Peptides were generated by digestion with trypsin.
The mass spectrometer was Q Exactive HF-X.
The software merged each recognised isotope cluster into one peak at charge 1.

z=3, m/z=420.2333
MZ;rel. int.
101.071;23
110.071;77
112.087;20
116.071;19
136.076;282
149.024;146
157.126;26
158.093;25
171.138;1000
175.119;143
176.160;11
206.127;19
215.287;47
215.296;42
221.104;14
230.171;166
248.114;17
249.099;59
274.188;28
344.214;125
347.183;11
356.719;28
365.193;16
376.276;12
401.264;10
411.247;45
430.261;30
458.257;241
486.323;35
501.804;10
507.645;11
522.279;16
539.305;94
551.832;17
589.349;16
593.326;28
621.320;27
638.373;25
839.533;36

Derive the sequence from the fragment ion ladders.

A neutral mass of 1257.678 Da follows from the precursor at m/z 420.2333 with charge 3+.

y-ion ladder, read starting at the C-terminus, from H2O plus a proton (19.018):
y1 175.119: +156.101 = R
y2 274.188: +99.069 = V
y3 411.247: +137.059 = H
y4 539.305: +128.058 = Q
y5 638.373: +99.068 = V
The whole peptide (MH+) lies 620.31 above the last y ion, matching an unread stretch

Beginning at a proton (1.007), read the b ions from the N-terminus:
b1 344.214: +343.207 = N with the terminal +229.16
b2 458.257: +114.043 = N
b3 621.320: +163.063 = Y

The matched sequence, (tmt)-NNYVQHVR, has a theoretical mass of 1257.678 Da.

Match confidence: confident
Ions assigned:
101.071  Imm-Q
110.071  Imm-H
112.087  Imm-R-NH3
136.076  Imm-Y
158.093  y1-NH3+
175.119  y1+
206.127  y3++
230.171  cleaved tag
274.188  y2+
344.214  b1+
365.193  int. VQH
411.247  y3+
430.261  a2+
458.257  b2+
522.279  y4-NH3+
539.305  y4+
593.326  a3+
621.320  b3+
638.373  y5+